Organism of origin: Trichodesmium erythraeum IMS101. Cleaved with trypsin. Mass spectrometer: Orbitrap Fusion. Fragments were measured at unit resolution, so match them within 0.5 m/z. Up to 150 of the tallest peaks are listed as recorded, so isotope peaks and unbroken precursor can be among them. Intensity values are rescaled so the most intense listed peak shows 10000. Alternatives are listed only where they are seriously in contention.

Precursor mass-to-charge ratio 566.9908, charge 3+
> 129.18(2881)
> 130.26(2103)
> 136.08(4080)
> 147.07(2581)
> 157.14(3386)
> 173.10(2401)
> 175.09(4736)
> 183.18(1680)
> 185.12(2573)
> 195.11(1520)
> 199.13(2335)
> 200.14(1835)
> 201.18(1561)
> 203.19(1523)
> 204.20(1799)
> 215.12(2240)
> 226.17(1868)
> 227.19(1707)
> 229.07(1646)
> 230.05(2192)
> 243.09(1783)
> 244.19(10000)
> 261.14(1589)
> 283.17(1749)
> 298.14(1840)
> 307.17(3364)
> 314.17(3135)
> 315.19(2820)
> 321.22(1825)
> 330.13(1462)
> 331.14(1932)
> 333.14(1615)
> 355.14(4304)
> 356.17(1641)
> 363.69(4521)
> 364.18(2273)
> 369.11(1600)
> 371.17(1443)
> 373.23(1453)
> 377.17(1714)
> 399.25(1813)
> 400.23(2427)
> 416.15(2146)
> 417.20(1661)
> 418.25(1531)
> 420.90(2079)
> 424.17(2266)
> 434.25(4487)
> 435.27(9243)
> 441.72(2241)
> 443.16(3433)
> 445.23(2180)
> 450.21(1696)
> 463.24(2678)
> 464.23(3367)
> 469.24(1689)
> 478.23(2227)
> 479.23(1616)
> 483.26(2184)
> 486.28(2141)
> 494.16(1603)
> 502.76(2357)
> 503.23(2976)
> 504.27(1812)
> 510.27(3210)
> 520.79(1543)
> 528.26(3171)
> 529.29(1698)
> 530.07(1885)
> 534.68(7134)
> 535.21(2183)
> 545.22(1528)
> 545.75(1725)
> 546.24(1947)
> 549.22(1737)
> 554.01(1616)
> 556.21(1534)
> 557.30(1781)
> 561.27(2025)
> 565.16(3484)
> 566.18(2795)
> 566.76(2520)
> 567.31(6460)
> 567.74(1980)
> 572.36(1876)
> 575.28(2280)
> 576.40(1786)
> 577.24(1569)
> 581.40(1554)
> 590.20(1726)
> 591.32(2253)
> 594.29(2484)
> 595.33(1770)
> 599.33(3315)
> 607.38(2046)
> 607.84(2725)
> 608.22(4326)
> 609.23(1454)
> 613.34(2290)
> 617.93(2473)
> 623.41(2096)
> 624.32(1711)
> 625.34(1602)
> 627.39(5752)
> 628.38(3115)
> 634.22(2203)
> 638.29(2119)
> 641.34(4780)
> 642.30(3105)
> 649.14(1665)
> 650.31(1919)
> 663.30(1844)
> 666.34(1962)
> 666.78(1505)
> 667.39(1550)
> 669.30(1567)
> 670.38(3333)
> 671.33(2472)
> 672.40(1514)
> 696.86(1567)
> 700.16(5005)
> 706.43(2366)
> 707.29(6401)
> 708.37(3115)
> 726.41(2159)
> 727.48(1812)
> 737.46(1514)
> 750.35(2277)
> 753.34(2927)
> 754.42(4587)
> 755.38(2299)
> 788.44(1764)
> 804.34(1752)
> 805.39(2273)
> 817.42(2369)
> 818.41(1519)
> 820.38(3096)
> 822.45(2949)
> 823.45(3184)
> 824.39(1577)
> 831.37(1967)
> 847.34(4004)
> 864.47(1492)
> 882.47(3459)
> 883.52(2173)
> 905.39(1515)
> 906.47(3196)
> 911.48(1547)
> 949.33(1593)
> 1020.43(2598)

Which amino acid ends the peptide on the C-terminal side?
Lysine (K)

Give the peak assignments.
147.07 (y1) | 226.17 (y2-H2O) | 244.19 (y2) | 371.17 (a3) | 373.23 (y3) | 399.25 (b3) | 441.72 (b7^2) | 443.16 (b11^3) | 469.24 (y4-NH3) | 486.28 (y4) | 510.27 (b4-H2O) | 528.26 (b4) | 599.33 (y5) | 607.38 (b10^2) | 641.34 (b5) | 670.38 (y6) | 754.42 (b6) | 755.38 (b6 iso1) | 817.42 (y7) | 818.41 (y7 iso1) | 882.47 (b7) | 883.52 (b7 iso1)

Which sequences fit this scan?
KRNEILQM(ox)ALLEPK - 99%